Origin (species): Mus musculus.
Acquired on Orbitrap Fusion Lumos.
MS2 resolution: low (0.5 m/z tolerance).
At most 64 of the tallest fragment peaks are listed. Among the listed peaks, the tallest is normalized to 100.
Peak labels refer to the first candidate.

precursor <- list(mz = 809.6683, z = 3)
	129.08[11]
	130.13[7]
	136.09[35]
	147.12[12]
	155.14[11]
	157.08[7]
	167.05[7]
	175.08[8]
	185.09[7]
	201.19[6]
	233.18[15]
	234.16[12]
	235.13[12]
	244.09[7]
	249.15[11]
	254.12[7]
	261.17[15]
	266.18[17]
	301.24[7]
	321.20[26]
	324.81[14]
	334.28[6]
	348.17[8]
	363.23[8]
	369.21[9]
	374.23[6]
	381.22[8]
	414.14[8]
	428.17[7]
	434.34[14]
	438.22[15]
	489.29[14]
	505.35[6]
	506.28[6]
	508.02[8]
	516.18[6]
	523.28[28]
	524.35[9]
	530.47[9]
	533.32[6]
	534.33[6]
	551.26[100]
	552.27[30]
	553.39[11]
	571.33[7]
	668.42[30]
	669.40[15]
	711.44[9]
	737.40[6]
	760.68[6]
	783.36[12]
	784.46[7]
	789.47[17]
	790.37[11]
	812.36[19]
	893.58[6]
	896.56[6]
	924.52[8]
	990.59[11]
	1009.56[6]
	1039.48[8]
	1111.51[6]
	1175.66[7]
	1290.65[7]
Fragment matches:
147.12 → y1
234.16 → y2
321.20 → y3
434.34 → y4
571.33 → y5
668.42 → y6
1009.56 → y9
266.18 → b2
381.22 → b3
438.22 → b4
551.26 → b5
324.81 → b6^2
924.52 → b8
1039.48 → b9
129.08 → y1-H2O
737.40 → y7-H3PO4
369.21 → y7-H3PO4^2
1175.66 → y11-H3PO4
1290.65 → y12-H3PO4
249.15 → b2-NH3
363.23 → b3-H2O
533.32 → b5-H2O
523.28 → a5
783.36 → a7
896.56 → a8
136.09 → imm Y
552.27 → b5 iso1
669.40 → y6 iso1
Suggested sequence: HQDGLPYIDDS(ph)PSSS(ph)PHLSSK (confidence 65%); or HQDGLPYIDDSPS(ph)SS(ph)PHLSSK (confidence 15%); or HQDGLPYIDDSPSS(ph)S(ph)PHLSSK (confidence 15%)
Protein's organism: Mus musculus; Precursor neutral mass: 2425.983 Da